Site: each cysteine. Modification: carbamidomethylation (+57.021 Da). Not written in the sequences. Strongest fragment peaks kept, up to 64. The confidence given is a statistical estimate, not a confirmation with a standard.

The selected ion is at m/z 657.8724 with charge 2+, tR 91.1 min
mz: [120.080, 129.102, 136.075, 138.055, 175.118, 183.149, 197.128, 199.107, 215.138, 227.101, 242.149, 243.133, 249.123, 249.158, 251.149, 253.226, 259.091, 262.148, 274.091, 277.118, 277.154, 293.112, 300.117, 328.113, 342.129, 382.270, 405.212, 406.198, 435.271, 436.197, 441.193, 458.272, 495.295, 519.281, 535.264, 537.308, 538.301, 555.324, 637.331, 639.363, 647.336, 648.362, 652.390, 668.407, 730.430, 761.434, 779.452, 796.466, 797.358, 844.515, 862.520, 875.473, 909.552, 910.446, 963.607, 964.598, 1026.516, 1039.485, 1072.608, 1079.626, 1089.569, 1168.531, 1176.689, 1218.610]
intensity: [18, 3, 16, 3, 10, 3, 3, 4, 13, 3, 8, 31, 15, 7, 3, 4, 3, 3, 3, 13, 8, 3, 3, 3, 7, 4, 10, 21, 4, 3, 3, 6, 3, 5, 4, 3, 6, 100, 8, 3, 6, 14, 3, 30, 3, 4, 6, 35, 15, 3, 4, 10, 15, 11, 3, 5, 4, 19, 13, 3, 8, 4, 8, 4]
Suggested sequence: LEYLQIPPVSR - 99%
Modifications: none; Calculated mass: 1313.7343 Da; Matched intensity: 58%; Taxon: Homo sapiens; Precursor neutral mass: 1313.730 Da
Peaks accounted for: 555.324: y5, 796.466: y7, 243.133: b2, 668.407: y6, 406.198: b3, 136.075: immonium Y, 909.552: y8, 215.138: a2, 1072.608: y9, 405.212: internal YLQ, 175.118: y1, 277.154: internal YL, 242.149: internal LQ, 249.158: internal YL-CO, 538.301: y5-NH3, 458.272: y4, 647.336: b5, 519.281: b4, 293.112: internal EY, 197.128: internal PV, 537.308: y5-H2O, 262.148: y2
Probably co-isolated: FEELCSDLFR (2+), giving 277.118: b2, 435.271: y3, 637.331: y5, 797.358: y6, 910.446: y7, 1039.485: y8, 1168.531: y9

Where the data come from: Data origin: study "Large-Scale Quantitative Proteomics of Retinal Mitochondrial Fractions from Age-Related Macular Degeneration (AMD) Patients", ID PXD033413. Source organism: Homo sapiens. Conditions of this sample: material: retinal pigment epithelium, organelle-enriched fraction; clinical group: early AMD (Minnesota Grading System stage 2). The digestion used trypsin. Instrument used: Orbitrap Fusion Lumos.